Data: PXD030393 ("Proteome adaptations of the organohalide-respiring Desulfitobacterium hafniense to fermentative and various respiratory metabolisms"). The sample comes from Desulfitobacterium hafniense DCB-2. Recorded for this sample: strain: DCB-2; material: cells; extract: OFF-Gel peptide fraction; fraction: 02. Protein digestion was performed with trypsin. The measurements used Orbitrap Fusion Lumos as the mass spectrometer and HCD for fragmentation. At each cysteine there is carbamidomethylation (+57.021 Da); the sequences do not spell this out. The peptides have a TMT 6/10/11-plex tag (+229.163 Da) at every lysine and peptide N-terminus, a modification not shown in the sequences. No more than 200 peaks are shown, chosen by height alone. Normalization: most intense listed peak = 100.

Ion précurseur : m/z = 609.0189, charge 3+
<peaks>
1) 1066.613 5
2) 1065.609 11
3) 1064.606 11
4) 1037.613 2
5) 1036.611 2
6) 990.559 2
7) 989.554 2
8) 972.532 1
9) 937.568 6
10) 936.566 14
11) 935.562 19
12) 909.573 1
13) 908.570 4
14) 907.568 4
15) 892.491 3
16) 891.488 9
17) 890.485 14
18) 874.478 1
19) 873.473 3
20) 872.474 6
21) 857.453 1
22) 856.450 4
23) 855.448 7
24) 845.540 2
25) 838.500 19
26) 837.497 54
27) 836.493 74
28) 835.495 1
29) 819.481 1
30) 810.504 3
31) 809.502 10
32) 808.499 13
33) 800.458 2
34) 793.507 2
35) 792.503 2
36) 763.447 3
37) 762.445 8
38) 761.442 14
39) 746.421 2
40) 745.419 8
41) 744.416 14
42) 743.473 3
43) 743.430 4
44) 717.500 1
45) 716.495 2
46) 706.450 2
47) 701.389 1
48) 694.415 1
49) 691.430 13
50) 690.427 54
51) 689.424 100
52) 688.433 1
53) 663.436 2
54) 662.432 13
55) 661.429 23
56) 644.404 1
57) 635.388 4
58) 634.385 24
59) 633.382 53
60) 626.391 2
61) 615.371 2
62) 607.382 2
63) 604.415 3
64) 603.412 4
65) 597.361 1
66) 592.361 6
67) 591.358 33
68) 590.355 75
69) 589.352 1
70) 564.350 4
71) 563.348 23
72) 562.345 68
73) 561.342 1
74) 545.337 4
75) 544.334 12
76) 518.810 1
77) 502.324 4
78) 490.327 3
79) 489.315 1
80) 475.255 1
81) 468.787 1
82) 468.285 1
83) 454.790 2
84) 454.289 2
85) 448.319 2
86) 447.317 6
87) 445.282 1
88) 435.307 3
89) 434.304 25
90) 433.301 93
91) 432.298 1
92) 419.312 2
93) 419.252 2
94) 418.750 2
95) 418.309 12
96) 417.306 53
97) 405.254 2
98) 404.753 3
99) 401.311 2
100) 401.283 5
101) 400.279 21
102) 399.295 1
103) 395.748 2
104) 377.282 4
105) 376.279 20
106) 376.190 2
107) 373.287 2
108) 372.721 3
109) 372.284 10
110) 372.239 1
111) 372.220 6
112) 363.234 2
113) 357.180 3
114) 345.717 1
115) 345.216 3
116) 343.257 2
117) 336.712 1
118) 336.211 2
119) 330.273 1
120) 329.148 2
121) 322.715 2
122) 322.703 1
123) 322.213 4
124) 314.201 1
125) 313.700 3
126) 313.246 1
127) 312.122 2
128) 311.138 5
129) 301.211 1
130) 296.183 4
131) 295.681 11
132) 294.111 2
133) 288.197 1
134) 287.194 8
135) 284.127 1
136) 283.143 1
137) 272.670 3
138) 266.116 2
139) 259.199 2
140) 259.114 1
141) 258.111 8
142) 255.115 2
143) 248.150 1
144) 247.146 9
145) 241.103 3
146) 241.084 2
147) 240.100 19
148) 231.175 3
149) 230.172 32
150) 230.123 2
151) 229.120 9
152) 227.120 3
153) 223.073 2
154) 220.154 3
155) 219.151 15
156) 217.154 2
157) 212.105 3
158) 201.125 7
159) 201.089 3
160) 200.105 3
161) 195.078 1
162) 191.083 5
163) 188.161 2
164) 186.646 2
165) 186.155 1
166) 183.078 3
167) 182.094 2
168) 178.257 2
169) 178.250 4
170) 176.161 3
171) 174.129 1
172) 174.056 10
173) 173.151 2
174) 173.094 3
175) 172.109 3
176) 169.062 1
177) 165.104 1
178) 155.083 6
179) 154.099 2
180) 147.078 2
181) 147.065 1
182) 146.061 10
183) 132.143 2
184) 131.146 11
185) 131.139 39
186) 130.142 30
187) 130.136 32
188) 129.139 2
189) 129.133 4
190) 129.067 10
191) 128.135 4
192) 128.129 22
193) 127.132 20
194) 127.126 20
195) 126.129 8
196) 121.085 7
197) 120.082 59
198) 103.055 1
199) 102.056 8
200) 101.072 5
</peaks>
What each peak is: b4 (689.424), y2 (433.301), b3 (590.355), b5 (836.493), y3 (562.345), immonium F (120.082), b4 13C (690.427), b5 13C (837.497), y4 (633.382), reporter ion (131.139), b3 13C (591.358), reporter ion (130.136), intact tag (230.172), reporter ion (130.142), y2 13C (434.304), y4 13C (634.385), a4 (661.429), y3 13C (563.348), reporter ion (128.129), b2 (400.279), reporter ion (127.132), y1 (376.279), reporter ion (127.126), int(EQ-H2O) (240.100), b5 13C2 (838.500), b6 (935.562), int(VF-CO) (219.151), y5-NH3 (744.416), y6 (890.485), b6 13C (936.566), y5 (761.442), a5 (808.499), b4 13C2 (691.430), a4 13C (662.432), y3-H2O (544.334), b7 13C (1065.609), b7 (1064.606), reporter ion (131.146), a5 13C (809.502), a2 (372.284), int(VF) (247.146), y6 13C (891.488), int(VE) (229.120), b1 (287.194), reporter ion (126.129), int(EQ) (258.111), immonium E (102.056), y5 13C (762.445), y5-NH3 13C (745.419), immonium F 13C (121.085), int(VE-CO) (201.125), y6-H2O (872.474), y5-H2O²⁺ (372.220), b6 13C2 (937.568), b3 13C2 (592.361), int(EQA-H2O) (311.138), b7 13C2 (1066.613), b2 13C (401.283), immonium Q (101.072), y3-H2O 13C (545.337), y5-H2O (743.430), y3 13C2 (564.350), y4 13C2 (635.388), y1 13C (377.282), reporter ion (129.133), a6 (907.568), a6 13C (908.570), reporter ion (128.135), int(EQ-H2O) 13C (241.103), y6-H2O 13C (873.473), y5-H2O²⁺ 13C (372.721), int(AE) (201.089), intact tag 13C (231.175), int(VF-CO) 13C (220.154), y3-H2O²⁺ (272.670), int(QA-CO) (172.109), int(QA) (200.105), int(AE-H2O) (183.078), int(AE-CO) (173.094), y6 13C2 (892.491), y5 13C2 (763.447), a5 13C2 (810.504), int(VEQ) (357.180), y2 13C2 (435.307), y5-NH3 13C2 (746.421), int(EQA) (329.148), reporter ion (129.139), y7 (989.554), a2 13C (373.287), int(FVE) (376.190), a4 13C2 (663.436), a1 (259.199), a7 13C (1037.613), reporter ion 13C (132.143), y7 13C (990.559), a7 (1036.611), y2²⁺ (217.154), int(VE) 13C (230.123), y4-H2O (615.371), y6-H2O 13C2 (874.478), y7-NH3 (972.532), b1 13C (288.197), int(EQ) 13C (259.114), a6 13C2 (909.573), int(VF) 13C (248.150)
Candidates:
#1 GIW[+3.9949]VFVEQAEGK	strong, 90%
Chemical formula: C79[13C]8H135N17[15N]2O23 | Matched intensity: 84% | Cleavages seen: 11 of 11 | Protein match: Electron transfer flavoprotein alpha/beta-subunit (Dhaf_2861, B8FXG5) | Taxon: Desulfitobacterium hafniense | Stretches of unproven order: none